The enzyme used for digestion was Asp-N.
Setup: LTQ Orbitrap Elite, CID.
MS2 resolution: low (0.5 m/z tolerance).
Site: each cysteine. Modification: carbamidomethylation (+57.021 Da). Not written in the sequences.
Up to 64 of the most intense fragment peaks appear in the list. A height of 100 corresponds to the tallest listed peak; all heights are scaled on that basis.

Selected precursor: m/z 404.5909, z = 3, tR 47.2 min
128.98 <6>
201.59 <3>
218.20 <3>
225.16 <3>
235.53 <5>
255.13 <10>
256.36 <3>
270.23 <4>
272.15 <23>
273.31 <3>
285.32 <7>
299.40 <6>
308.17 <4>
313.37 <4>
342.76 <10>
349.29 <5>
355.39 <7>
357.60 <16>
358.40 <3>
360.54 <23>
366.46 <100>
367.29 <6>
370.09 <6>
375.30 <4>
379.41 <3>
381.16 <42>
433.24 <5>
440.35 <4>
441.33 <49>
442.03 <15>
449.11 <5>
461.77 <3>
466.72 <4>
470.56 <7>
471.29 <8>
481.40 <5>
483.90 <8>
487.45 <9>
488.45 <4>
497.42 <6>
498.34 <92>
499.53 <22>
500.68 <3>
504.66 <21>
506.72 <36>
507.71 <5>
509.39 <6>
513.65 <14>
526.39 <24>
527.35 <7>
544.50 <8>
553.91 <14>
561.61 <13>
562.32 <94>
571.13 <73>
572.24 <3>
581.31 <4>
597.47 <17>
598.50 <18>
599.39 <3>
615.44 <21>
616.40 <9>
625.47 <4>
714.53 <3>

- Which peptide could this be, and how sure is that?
  DRILVQRIKA (confidence 99%)

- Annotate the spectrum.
  218.20 y2, 255.13 b2-NH3, 272.15 b2, 357.60 y6++, 366.46 y9+++, 441.33 b7++, 487.45 y4, 488.45 y4 13C, 498.34 b4, 499.53 b4 13C, 562.32 b9++, 597.47 b5, 615.44 y5, 616.40 y5 13C, 714.53 y6

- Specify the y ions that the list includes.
  y2, y4, y5, y6 and y9.

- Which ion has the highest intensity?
  At m/z 366.46 the ion is y9+++, which denotes the last 9 residues (RILVQRIKA), charge 3+.

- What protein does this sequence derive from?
  10 kDa heat shock protein, mitochondrial (hsp10, O59804), residues 16 to 25.

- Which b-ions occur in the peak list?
  b2, b4, b5, b7 and b9.